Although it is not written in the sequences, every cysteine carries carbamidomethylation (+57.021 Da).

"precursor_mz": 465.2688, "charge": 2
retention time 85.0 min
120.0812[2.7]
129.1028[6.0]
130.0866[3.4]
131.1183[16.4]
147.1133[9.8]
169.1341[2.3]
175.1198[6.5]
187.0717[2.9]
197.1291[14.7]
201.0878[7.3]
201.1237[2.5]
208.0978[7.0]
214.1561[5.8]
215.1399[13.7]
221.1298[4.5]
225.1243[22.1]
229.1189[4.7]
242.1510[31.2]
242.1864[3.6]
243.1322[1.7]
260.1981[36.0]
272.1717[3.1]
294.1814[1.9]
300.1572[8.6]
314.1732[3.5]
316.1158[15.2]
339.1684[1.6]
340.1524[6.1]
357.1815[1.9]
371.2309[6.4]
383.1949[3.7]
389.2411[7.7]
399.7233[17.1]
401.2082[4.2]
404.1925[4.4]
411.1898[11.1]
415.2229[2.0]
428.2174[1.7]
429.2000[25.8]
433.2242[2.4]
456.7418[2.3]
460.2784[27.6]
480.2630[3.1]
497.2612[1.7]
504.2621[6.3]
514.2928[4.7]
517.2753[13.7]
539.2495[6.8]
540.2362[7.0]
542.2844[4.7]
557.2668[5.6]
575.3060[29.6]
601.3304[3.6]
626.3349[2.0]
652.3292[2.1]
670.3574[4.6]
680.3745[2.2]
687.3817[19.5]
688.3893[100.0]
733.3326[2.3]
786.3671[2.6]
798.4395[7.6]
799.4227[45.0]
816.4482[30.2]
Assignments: 688.39 -> y6, 799.42 -> y7-NH3, 260.20 -> y2, 242.15 -> b2, 816.45 -> y7, 575.31 -> y5, 460.28 -> y4, 429.20 -> internal LDAE, 225.12 -> b2-NH3, 399.72 -> y7-H2O 2+, 316.12 -> internal DAE, 147.11 -> y1, 389.24 -> y3, 798.44 -> y7-H2O, 201.09 -> internal AE, 371.23 -> y3-H2O, 129.10 -> y1-H2O, 214.16 -> a2, 229.12 -> internal LD, 242.19 -> y2-H2O, 314.17 -> internal AEL, 130.09 -> y1-NH3, 187.07 -> internal DA, 201.12 -> internal LD-CO, 652.33 -> b6-H2O, 428.22 -> internal QLDA
Call: IQLDAELK 99%
PTMs: none; Monoisotopic mass: 928.5229 Da; Error: +0.1 ppm; Explained intensity: 68%; Measured neutral mass: 928.523 Da; Residues the ladder does not order: none
Apparently also in the isolation window: EIGLLNDR (2+), giving 175.12 -> y1, 300.16 -> b3, 404.19 -> y3, 517.28 -> y4, 687.38 -> y6

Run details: In terms of species, the sample is from Caenorhabditis elegans. Proteins were cut into peptides with trypsin. Tandem mass spectra were obtained on Orbitrap Fusion Lumos by means of HCD fragmentation.